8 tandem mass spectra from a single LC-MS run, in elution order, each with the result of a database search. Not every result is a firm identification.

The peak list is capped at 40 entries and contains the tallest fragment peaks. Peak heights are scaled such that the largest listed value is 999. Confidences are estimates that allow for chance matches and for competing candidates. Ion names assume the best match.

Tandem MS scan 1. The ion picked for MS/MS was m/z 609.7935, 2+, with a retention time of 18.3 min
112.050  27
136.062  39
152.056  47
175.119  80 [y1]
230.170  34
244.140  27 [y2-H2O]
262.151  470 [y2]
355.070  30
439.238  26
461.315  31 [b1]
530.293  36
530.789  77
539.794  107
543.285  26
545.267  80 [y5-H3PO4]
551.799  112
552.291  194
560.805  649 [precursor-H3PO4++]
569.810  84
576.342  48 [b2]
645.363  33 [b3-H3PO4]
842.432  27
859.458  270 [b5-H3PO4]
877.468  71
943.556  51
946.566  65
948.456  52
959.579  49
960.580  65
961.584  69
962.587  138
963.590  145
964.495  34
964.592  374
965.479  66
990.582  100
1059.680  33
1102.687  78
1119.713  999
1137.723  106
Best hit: [+304.2071]-RDS[+79.9663]VDSR
Assignment confidence: 75%
Also possible: [+304.2071]-RDSVDS[+79.9663]R, 20%
Measured neutral mass: 1217.572 Da

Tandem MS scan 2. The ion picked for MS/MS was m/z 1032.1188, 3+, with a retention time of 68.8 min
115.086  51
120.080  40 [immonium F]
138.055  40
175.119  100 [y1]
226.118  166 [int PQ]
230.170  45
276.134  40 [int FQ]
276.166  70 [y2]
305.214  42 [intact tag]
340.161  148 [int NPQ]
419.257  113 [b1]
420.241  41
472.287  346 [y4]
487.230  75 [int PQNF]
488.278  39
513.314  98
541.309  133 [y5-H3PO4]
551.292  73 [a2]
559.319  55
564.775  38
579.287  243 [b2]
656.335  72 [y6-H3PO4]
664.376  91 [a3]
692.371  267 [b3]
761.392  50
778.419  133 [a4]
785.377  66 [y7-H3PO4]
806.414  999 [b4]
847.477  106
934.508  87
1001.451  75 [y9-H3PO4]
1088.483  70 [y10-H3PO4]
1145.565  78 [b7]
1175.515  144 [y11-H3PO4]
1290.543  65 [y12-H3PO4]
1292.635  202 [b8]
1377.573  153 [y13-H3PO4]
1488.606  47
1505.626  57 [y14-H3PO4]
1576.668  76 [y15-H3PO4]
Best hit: [+304.2071]-NC[+57.0215]LNPQNFQAQSDSSSEEDS[+79.9663]PVTR
Assignment confidence: 98%
Mass error: +1.2 ppm
Explained intensity: 86%
Cleavages seen: 9 of 23
Measured neutral mass: 3093.335 Da
Stretches of unproven order: P5-N7, Q9-S20, P21-V22

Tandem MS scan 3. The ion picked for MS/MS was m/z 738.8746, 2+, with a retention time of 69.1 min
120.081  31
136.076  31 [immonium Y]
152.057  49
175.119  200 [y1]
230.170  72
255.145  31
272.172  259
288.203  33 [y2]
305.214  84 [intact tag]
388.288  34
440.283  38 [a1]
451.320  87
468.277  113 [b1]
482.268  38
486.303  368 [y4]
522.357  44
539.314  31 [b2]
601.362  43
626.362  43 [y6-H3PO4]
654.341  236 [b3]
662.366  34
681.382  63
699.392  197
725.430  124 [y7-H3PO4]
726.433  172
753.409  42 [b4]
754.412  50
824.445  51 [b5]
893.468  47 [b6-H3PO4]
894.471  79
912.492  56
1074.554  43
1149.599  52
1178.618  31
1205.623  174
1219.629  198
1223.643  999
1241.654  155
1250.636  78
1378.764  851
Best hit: [+304.2071]-YADVAS[+79.9663]PTLR
Assignment confidence: 99%
Mass error: +0.0 ppm
Explained intensity: 27%
Cleavages seen: 8 of 9
Measured neutral mass: 1475.735 Da
Stretches of unproven order: P7-T8

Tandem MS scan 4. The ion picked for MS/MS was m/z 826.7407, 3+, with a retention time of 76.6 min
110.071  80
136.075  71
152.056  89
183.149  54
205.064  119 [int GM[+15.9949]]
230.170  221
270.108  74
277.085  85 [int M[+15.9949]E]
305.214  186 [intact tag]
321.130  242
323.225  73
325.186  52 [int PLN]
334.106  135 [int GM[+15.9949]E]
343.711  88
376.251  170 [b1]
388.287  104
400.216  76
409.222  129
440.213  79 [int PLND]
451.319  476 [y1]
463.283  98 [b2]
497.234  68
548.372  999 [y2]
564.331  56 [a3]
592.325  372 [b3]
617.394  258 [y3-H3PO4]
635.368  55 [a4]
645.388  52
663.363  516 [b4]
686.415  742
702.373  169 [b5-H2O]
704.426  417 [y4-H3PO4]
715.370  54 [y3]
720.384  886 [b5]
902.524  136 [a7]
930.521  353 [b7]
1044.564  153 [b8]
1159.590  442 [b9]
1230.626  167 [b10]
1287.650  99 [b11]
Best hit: [+304.2071]-ASEAGPLNDAGM[+15.9949]ELSS[+79.9663]PK[+304.2071]
Assignment confidence: 99%
Mass error: -0.1 ppm
Explained intensity: 75%
Cleavages seen: 13 of 17
Measured neutral mass: 2477.200 Da
Stretches of unproven order: P6-L7, M12-S15

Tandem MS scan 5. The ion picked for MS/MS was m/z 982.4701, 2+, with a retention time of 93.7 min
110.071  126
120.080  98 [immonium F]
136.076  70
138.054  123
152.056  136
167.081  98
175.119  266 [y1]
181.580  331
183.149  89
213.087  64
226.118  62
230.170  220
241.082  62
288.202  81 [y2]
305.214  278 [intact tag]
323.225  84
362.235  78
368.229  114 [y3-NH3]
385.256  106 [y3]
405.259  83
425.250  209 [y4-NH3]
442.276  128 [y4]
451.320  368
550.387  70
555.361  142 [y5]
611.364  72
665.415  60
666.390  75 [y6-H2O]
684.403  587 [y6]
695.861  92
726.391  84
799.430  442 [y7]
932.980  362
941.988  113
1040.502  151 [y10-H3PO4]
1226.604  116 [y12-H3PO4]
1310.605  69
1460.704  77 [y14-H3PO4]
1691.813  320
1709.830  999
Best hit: [+304.2071]-TSFSVGS[+79.9663]DDELGPIR
Assignment confidence: 60%
Also possible: [+304.2071]-TSFS[+79.9663]VGSDDELGPIR, 35%
Measured neutral mass: 1962.926 Da

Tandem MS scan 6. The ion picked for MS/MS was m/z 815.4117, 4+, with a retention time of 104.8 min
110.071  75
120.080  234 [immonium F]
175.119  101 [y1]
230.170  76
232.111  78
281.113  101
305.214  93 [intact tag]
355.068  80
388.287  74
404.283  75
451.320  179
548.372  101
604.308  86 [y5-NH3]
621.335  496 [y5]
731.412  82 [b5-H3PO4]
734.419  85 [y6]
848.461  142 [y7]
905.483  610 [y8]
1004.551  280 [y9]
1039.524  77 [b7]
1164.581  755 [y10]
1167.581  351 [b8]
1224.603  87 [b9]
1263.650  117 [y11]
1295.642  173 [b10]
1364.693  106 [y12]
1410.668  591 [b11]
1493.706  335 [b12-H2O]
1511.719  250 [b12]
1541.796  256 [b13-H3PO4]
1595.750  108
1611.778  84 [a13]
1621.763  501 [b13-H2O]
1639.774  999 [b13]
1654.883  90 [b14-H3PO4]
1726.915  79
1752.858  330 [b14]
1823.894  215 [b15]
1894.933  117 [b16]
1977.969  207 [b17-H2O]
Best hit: [+304.2071]-GGSRS[+79.9663]PLQGADTQLAATVC[+57.0215]VGNLPFTTR
Assignment confidence: 85%
Also possible: [+304.2071]-GGS[+79.9663]RSPLQGADTQLAATVC[+57.0215]VGNLPFTTR, 15%
Mass error: -0.4 ppm
Explained intensity: 88%
Cleavages seen: 18 of 27
Measured neutral mass: 3257.618 Da
Stretches of unproven order: G1-L7, P24-T27

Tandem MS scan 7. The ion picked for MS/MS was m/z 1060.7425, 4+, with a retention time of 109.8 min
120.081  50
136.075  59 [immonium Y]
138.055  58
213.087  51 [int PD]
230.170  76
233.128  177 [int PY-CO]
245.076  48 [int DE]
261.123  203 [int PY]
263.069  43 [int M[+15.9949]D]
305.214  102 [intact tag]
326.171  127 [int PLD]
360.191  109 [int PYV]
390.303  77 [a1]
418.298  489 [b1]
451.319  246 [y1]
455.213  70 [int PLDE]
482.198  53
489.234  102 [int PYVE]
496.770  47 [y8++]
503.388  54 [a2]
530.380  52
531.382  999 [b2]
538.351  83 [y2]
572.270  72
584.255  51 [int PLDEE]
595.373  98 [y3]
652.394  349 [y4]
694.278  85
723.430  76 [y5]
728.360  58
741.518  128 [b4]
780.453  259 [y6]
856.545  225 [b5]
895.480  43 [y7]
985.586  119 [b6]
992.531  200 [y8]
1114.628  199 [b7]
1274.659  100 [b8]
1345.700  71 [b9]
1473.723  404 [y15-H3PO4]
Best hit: [+304.2071]-LIPLDEEC[+57.0215]AM[+15.9949]DETPYVETLEPGGSGGS[+79.9663]PDGAGGSK[+304.2071]
Assignment confidence: 65%
Also possible: [+304.2071]-LIPLDEEC[+57.0215]AM[+15.9949]DETPYVETLEPGGS[+79.9663]GGSPDGAGGSK[+304.2071], 20%; [+304.2071]-LIPLDEEC[+57.0215]AM[+15.9949]DET[+79.9663]PYVETLEPGGSGGSPDGAGGSK[+304.2071], 10%
Measured neutral mass: 4238.941 Da

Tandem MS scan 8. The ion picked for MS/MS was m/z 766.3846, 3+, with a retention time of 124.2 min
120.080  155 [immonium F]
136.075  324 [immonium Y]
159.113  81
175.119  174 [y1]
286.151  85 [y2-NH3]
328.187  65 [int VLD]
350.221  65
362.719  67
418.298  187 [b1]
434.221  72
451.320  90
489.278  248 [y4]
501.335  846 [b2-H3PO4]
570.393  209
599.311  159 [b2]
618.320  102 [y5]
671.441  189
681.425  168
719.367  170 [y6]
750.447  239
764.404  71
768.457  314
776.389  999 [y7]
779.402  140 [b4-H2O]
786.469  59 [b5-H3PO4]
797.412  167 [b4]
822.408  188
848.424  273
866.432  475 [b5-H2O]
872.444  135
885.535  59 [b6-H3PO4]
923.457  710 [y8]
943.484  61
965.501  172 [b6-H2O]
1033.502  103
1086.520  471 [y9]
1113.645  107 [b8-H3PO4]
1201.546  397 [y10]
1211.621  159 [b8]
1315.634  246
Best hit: [+304.2071]-LT[+79.9663]PTSVLDYFGTESVQR
Assignment confidence: 99%
Mass error: +0.3 ppm
Explained intensity: 71%
Cleavages seen: 11 of 16
Measured neutral mass: 2296.132 Da
Stretches of unproven order: P3-T4, S5-L7, S14-Q16

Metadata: In terms of species, the sample is from Mus musculus. Sample conditions: material: chondrocytes; extract: phosphopeptide enriched (Fe-NTA); fraction: 03. Digestion protease: trypsin. Acquisition instrument: Orbitrap Fusion Lumos.